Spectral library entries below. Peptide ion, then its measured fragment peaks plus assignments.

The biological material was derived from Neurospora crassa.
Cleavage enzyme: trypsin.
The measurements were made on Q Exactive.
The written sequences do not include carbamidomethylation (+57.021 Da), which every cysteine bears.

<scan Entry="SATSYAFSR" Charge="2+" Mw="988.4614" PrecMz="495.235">
<productMz>101.072 110.072 112.087 113.071 115.051 115.087 120.081 129.066 129.103 130.066 130.087 131.082 132.081 136.076 141.066 143.082 147.113 155.082 158.093 159.077 159.092 161.092 167.093 171.077 173.092 173.129 175.120 183.077 186.088 187.087 197.129 201.124 214.119 218.150 242.114 245.125 246.124 258.109 258.182 262.152 274.119 287.151 289.163 314.145 315.202 329.147 393.242 400.183 409.221 414.283 480.258 561.355 574.326 643.320 645.357 674.437 676.341 716.398 730.352 785.471 790.422 802.496 831.404 883.516</productMz>
<relInt>4707 4956 1833 1862 3220 1744 5610 1368 10000 1666 4429 8730 3987 6714 2593 1721 5913 1719 6821 4395 2404 1511 2512 1862 1758 7656 6021 1921 2131 4575 1381 2428 1305 4392 1390 1564 7939 1919 2930 1714 3684 1520 2386 1719 1489 2114 1974 1801 3296 1658 8394 4751 1356 7314 1632 5864 1901 3232 6260 1881 2803 3225 3887 2314</relInt>
<ion>"" "" "imm(R-NH3)" "" "" "" "imm(F)" "" "" "" "" "a2" "" "imm(Y)" "b2-H2O" "" "" "" "y1-NH3" "b2" "" "" "" "" "" "" "y1" "" "" "" "" "" "" "" "b3-H2O" "y2-NH3" "" "" "" "y2" "" "" "" "" "" "b4-H2O" "" "" "y3" "" "y4" "" "" "y5" "" "" "" "" "y6" "" "" "" "y7" ""</ion>
</scan>
Certainty: 0.90